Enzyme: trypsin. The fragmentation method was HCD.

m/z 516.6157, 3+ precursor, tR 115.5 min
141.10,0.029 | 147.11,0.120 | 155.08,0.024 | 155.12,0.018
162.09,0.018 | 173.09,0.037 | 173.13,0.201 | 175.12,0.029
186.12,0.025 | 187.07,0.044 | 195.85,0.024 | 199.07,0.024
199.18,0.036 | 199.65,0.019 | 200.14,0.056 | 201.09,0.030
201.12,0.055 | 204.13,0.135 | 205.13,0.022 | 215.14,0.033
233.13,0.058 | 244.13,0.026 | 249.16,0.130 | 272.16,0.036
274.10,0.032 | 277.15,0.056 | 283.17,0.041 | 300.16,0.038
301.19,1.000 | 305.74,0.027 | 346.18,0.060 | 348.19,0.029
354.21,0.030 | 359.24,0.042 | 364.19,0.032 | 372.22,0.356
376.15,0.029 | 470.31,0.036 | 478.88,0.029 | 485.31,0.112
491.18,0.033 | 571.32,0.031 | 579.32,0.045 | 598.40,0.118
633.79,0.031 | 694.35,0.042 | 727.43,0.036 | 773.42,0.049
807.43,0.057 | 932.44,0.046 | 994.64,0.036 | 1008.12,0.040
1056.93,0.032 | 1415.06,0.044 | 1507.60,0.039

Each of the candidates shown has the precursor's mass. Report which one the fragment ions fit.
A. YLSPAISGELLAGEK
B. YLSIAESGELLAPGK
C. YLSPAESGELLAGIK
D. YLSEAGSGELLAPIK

B: YLSIAESGELLAPGK. How many b and y ions does each candidate match? 3 for A, 9 for B, 3 for C and 3 for D.

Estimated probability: 99%
Fragment ions: y1 147.11; y2 204.13; y3 301.19; y4 372.22; y5 485.31; y6 598.40; y7 727.43; b2 277.15; b3 364.19; y2-H2O 186.12; y3-H2O 283.17; y4-H2O 354.21; b3-H2O 346.18; b9-H2O 932.44; a2 249.16; int. PG 155.08; int. AE-CO 173.09; int. LS-CO 173.13; int. GE 187.07; int. AE 201.09; int. LS 201.12; int. SIA 272.16; int. ESG 274.10; int. GEL 300.16